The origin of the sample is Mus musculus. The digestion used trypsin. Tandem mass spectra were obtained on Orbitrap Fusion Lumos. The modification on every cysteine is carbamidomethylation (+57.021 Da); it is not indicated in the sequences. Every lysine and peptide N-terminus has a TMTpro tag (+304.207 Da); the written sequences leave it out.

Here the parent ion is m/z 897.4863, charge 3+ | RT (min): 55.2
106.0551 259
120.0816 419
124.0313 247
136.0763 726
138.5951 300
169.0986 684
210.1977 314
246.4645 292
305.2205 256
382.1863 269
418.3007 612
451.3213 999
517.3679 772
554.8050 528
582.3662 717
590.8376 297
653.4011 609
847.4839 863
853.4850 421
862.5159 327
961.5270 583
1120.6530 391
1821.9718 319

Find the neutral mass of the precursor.
That works out to 2689.437 Da: (m/z − 1.00728) × 3.

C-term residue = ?
Lysine, i.e. K.

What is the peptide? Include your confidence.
{"LVSQDNFGYELPAVEAAMK": 0.99}

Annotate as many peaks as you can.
{"120.0816": "imm(F)", "136.0763": "imm(Y)", "169.0986": "int. PA", "418.3007": "b1", "451.3213": "y1", "517.3679": "b2", "582.3662": "y2", "653.4011": "y3", "847.4839": "b5", "853.4850": "y5", "961.5270": "b6", "1120.6530": "y8"}

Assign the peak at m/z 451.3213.
m/z 451.3213 = y1; the last residue (K), charge 1+.